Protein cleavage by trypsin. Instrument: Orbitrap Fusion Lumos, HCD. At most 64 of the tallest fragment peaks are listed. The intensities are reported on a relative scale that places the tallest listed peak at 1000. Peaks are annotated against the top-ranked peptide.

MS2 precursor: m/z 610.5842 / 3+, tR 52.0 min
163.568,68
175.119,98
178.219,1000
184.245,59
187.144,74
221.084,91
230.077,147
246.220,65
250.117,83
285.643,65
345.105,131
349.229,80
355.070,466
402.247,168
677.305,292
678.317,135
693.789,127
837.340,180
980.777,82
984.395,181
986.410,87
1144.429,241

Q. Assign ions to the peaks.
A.
175.119	y1 +R
402.247	y4 +GGL
677.305	y6 +C[+57.0215]D
837.340	y7 +C[+57.0215]
984.395	y8 +F
1144.429	y9 +C[+57.0215]
693.789	y10^2 +K[+114.0429]
230.077	b2 +ND
345.105	b3 +D

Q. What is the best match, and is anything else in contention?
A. NDDVK[+114.0429]C[+57.0215]FC[+57.0215]C[+57.0215]DGGLR [99%]

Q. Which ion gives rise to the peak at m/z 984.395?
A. m/z: 984.395 | Ion: y8 | Description: the last 8 residues (FCCDGGLR), charge 1+

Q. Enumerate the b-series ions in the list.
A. b2 and b3.

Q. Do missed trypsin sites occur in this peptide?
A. None.